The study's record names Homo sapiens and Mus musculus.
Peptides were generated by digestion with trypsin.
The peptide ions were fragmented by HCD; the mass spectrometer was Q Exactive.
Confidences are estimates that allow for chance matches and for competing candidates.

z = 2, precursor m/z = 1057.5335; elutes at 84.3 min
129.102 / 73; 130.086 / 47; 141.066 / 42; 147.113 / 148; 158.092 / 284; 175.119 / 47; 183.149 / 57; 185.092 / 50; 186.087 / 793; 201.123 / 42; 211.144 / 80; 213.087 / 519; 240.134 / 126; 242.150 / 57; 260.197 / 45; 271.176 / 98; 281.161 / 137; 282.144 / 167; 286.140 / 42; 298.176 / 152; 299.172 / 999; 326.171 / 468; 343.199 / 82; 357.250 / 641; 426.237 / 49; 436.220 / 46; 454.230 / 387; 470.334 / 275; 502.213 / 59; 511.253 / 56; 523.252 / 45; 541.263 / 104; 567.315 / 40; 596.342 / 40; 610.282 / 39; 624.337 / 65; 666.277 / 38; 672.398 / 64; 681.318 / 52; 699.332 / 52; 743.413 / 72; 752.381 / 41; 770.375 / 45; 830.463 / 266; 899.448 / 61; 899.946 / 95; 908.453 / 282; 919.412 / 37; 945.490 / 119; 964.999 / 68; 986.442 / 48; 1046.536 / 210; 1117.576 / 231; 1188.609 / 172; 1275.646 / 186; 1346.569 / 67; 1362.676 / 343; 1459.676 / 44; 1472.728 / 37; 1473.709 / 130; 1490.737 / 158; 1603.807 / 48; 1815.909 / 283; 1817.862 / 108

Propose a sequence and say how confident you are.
{"NALPDIQSSAATDGTSDLPLK": "99%"}

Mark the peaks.
b3 = 299.172, b2 = 186.087, y3 = 357.250, int(PD) = 213.087, int(LPD) = 326.171, int(PDIQ) = 454.230, y14 = 1362.676, a2 = 158.092, y18 = 1815.909, y18^2 = 908.453, y4 = 470.334, y8 = 830.463, y11 = 1117.576, y10 = 1046.536, y13 = 1275.646, y12 = 1188.609, b3-17 = 282.144, y15 = 1490.737, y1 = 147.113, b3-18 = 281.161, y15-17 = 1473.709, y9 = 945.490, int(PDIQS) = 541.263, a3 = 271.176, y18-17^2 = 899.946, int(LP) = 211.144, y1-18 = 129.102, y19^2 = 964.999, b6 = 624.337, y6 = 672.398, y18-18^2 = 899.448, int(IQ) = 242.150, int(LP-28) = 183.149, b5 = 511.253, int(PD-28) = 185.092, y16 = 1603.807, y1-17 = 130.086, y2 = 260.197, a6 = 596.342, y15-18 = 1472.728

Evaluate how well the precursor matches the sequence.
A theoretical m/z of 1057.5342 puts the error at -0.7 ppm.